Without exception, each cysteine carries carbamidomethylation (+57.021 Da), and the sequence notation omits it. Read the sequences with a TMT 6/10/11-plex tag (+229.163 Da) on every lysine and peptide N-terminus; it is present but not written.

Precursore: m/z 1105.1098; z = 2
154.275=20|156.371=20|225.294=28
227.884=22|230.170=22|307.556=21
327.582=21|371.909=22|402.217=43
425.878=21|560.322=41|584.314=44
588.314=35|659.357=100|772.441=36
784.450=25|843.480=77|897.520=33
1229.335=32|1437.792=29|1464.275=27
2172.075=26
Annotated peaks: y(5) (584.31) | y(8) (897.52) | y(13) (1437.79) | b(2) (402.22) | b(4) (588.31) | b(5) (659.36) | b(6) (772.44) | b(7) (843.48) | a(4) (560.32) | intact tag (230.17)
Best match: GDSVALAVQNQLSIPQSPR [90%]
Modifications: only the fixed ones
Elemental formula: C92[13C]4H162N27[15N]O31
Backbone bonds with an ion: 7 of 18
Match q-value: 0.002
Protein: Serine/threonine-protein kinase 16 (STK16, O75716)
Taxon: Homo sapiens
Observed mass: 2208.205 Da
Order not shown by the fragments: G1-D2, S3-V4, V8-Q11, L12-I14, P15-R19

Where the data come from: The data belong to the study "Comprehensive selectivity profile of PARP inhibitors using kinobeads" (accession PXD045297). The sample derives from Homo sapiens. Recorded for this sample: material: lysate mix of HEK293, K-562, HepG2 cells and placenta; method: kinobeads pull-down, TMT labelled. The protease used was trypsin.